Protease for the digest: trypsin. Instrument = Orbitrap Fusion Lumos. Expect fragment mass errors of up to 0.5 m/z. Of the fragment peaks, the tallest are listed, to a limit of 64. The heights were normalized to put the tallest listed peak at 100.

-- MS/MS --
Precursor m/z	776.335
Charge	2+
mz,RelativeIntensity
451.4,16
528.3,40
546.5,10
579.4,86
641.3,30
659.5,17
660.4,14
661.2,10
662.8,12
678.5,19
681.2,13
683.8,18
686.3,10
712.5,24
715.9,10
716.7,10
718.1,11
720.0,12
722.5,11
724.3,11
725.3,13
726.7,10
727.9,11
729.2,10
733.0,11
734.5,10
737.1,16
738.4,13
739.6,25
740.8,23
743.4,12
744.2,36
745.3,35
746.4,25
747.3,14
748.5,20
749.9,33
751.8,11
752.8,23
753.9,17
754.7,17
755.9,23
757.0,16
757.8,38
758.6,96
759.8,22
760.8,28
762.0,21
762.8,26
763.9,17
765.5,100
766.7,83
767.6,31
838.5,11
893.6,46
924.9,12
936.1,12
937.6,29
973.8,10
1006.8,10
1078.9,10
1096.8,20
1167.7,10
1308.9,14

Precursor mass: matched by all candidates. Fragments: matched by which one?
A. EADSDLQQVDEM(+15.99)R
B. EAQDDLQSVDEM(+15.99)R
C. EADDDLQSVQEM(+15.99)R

(C)
A count of matched b and y ions gives 2 for A, 1 for B and 9 for C.

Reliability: 0.99
Annotation: 451.4 = y3 | 528.3 = b5-H2O | 579.4 = y4 | 641.3 = b6-H2O | 659.5 = b6 | 678.5 = y5 | 748.5 = y6-NH3 | 765.5 = y6 | 893.6 = y7 | 1006.8 = y8